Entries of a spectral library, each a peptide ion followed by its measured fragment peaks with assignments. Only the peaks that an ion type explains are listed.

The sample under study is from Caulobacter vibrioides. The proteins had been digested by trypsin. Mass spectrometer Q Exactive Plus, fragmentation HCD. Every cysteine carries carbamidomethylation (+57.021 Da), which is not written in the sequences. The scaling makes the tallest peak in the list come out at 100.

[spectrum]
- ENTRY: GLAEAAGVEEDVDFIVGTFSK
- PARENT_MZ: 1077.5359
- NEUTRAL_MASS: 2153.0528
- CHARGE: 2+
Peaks
171.112,26% b2;
201.087,32% int(AE);
234.145,15% y2;
242.149,32% b3;
272.123,29% int(AEA);
442.230,17% b5;
539.281,76% y5;
638.351,80% y6;
751.436,20% y7;
898.508,27% y8;
1112.581,19% y10;
1356.653,55% y12;
1485.724,97% y13;
1584.799,22% y14;
1641.804,100% y15;
1712.837,61% y16
Certainty: almost certain

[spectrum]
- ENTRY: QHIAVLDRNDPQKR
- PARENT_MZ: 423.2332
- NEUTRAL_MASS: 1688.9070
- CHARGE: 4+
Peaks
175.119,40% y1;
223.155,5% int(HI-CO);
226.119,5% int(PQ);
248.114,34% b2-H2O;
249.098,62% b2-NH3;
251.149,5% int(HI);
264.666,100% y4++;
303.214,21% y2;
361.196,6% b3-H2O;
362.183,18% b3-NH3;
386.178,6% int(DRN);
414.238,5% y10+++;
431.272,36% y3;
432.230,8% b4-H2O;
433.221,22% b4-NH3;
457.248,5% y7++;
501.202,8% int(DRND);
506.253,7% y8-NH3++;
515.275,5% b9-H2O++;
528.323,36% y4;
562.792,5% y9-NH3++;
571.308,28% y9++;
572.795,26% b10-H2O++;
620.838,7% y10++;
656.363,17% y11++
Certainty: almost certain

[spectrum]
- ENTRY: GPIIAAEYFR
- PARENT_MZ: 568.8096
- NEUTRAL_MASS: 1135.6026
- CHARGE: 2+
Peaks
86.097,56% imm. L/I;
127.087,41% a2;
155.081,100% b2;
175.118,5% y1;
240.170,32% a3;
268.166,40% b3;
272.124,5% int(AAE);
485.248,5% y3;
685.331,21% y5;
756.368,62% y6;
869.449,61% y7;
982.530,6% y8
Certainty: almost certain

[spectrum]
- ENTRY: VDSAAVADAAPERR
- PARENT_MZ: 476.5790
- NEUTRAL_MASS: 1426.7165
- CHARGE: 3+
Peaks
102.055,4% imm. E;
112.087,5% imm. R-NH3;
115.086,5% int(AA-CO);
131.082,14% int(SA-CO);
141.066,6% int(SA-H2O);
141.102,13% int(AP-CO);
143.082,4% int(AA);
143.118,24% int(AV-CO);
158.092,14% y1-NH3;
159.076,18% int(SA);
166.114,5% y2++;
169.097,37% int(AP);
171.112,11% int(AV);
175.119,50% y1;
185.056,4% int(DS-H2O);
187.108,48% a2;
203.067,5% int(DS);
212.102,4% int(SAA-H2O);
215.103,41% b2;
230.113,26% int(SAA);
256.093,17% int(DSA-H2O);
270.648,3% y4-NH3++;
274.103,17% int(DSA);
279.160,15% y4++;
284.124,4% b3-H2O;
286.139,3% int(VAD);
302.133,5% b3;
313.209,4% y2-H2O;
329.181,5% int(SAAV);
331.221,24% y2;
345.139,15% int(DSAA);
350.198,78% y6++;
407.711,4% y7++;
443.230,25% y8++;
492.763,31% y9++;
528.282,43% y10++;
540.292,5% y4-NH3;
557.316,9% y4;
563.801,21% y11++;
607.317,100% y12++;
655.830,18% y13-H2O++;
656.319,9% y13-NH3++;
664.830,55% y13++;
682.362,4% y6-NH3;
699.385,10% y6;
797.389,5% y7-NH3;
814.416,4% y7;
868.422,16% y8-NH3;
885.453,5% y8
Certainty: almost certain